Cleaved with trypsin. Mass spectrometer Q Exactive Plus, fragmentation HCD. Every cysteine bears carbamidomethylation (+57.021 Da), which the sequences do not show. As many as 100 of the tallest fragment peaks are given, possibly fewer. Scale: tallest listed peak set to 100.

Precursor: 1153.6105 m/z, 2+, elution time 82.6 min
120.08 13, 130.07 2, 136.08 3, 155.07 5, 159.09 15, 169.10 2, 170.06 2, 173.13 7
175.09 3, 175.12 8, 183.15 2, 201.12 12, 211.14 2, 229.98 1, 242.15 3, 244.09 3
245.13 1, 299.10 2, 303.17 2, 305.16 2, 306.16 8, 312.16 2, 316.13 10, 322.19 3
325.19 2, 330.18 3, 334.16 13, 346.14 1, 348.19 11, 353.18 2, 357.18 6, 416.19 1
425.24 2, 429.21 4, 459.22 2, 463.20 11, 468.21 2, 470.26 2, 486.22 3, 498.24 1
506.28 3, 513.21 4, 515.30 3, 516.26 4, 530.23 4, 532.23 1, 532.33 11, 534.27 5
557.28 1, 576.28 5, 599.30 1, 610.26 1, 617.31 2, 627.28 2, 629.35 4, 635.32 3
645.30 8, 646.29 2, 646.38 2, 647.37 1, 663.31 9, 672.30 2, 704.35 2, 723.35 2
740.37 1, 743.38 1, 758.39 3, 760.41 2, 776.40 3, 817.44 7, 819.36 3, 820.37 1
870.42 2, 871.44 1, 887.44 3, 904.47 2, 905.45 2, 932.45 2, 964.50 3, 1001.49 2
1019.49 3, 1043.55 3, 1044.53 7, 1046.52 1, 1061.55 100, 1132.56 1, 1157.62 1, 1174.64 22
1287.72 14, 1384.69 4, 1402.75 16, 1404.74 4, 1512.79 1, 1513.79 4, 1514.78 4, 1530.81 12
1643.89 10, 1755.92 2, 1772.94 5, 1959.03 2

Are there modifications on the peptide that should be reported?
No reportable modification.

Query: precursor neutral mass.
2305.206 Da; that is (m/z − 1.00728) times 2.

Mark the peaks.
175.12 (y1 +R), 322.19 (y2 +F), 532.33 (y4 +PI), 760.41 (y6 +NN), 817.44 (y7 +G), 964.50 (y8 +F), 1061.55 (y9 +P), 1174.64 (y10 +I), 1287.72 (y11 +I), 1402.75 (y12 +D), 1530.81 (y13 +Q), 1643.89 (y14 +L), 1772.94 (y15 +E), 1959.03 (y16 +W), 201.12 (b2 +SI), 348.19 (b3 +F), 534.27 (b4 +W), 663.31 (b5 +E), 776.40 (b6 +L), 1019.49 (b8 +QD), 1132.56 (b9 +I), 305.16 (y2-17), 515.30 (y4-17), 629.35 (y5-17), 743.38 (y6-17), 1044.53 (y9-17), 1157.62 (y10-17), 1512.79 (y13-18), 1513.79 (y13-17), 1755.92 (y15-17), 330.18 (b3-18), 516.26 (b4-18), 645.30 (b5-18), 758.39 (b6-18), 173.13 (a2), 506.28 (a4), 635.32 (a5), 183.15 (internal IP-28), 211.14 (internal IP), 242.15 (internal LQ), 244.09 (internal QD), 245.13 (internal PF), 306.16 (internal FW-28), 316.13 (internal WE), 325.19 (internal NPI), 334.16 (internal FW), 357.18 (internal LQD), 416.19 (internal PFGN), 463.20 (internal FWE), 470.26 (internal LQDI), 486.22 (internal ELQD), 530.23 (internal PFGNN), 576.28 (internal IFWE), 120.08 (immonium F), 159.09 (immonium W), 1514.78 (y13-17 iso1)

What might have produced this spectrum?
1. SIFWELQDIIPFGNNPIFR 0.99